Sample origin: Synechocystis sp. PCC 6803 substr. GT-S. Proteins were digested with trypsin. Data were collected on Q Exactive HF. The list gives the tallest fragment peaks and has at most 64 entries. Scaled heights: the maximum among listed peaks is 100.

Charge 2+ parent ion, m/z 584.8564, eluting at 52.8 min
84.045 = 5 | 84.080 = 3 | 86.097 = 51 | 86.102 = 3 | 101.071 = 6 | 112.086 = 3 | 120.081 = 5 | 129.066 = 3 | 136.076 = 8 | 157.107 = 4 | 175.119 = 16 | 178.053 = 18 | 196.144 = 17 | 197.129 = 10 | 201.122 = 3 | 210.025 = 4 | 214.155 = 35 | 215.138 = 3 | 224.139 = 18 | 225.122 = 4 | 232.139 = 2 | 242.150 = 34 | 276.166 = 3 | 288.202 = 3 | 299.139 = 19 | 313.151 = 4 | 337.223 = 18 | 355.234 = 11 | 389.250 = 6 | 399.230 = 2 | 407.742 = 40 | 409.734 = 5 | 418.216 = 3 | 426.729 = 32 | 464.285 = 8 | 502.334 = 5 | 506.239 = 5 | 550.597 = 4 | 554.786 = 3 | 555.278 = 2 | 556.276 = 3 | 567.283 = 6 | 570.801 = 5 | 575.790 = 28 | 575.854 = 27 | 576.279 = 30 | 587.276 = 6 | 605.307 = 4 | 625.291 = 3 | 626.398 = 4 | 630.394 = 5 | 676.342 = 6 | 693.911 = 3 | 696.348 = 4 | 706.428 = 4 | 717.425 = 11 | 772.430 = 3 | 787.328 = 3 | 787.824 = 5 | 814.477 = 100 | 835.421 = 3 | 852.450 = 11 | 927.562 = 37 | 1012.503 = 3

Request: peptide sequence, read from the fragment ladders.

Neutral mass 1167.698 Da (precursor m/z 584.8564, 2+).

The y-ion series, read from the C-terminus, with a start of 19.018 (water plus a proton):
y1 175.119: +156.101 = R
y2 276.166: +101.047 = T
y3 389.250: +113.084 = L/I
y4 502.334: +113.084 = L/I
y5 630.394: +128.060 = Q
y6 717.425: +87.031 = S
y7 814.477: +97.052 = P
y8 927.562: +113.085 = L/I
How far from the last y ion to MH+? 241.14 = a gap consistent with L/I + Q

b series, read from the N-terminus, beginning at a proton (1.007):
b2 242.150: +241.143 = a gap consistent with L/I + Q
b3 355.234: +113.084 = L/I

So far the sequence reads {241.143}LPSQLLTR, with masses in place of the unread parts. L stands for leucine or isoleucine, which have the same mass.

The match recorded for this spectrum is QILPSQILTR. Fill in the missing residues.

Gap 241.143 -> QI (241.143)
Calculated mass 1167.698 Da; observed 1167.698 Da.

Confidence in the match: almost certain
Fragment ions:
175.119: y1
276.166: y2
389.250: y3
502.334: y4
630.394: y5
717.425: y6
814.477: y7
407.742: y7²⁺
927.562: y8
464.285: y8²⁺
242.150: b2
355.234: b3
157.107: y1-H2O
399.230: y7-NH3²⁺
224.139: b2-H2O
225.122: b2-NH3
337.223: b3-H2O
101.071: a1
214.155: a2
575.854: parent-H2O²⁺
197.129: internal LT-H2O
215.138: internal LT
313.151: internal PSQ
84.045: imm Q-NH3
86.097: imm L/I
112.086: imm R-NH3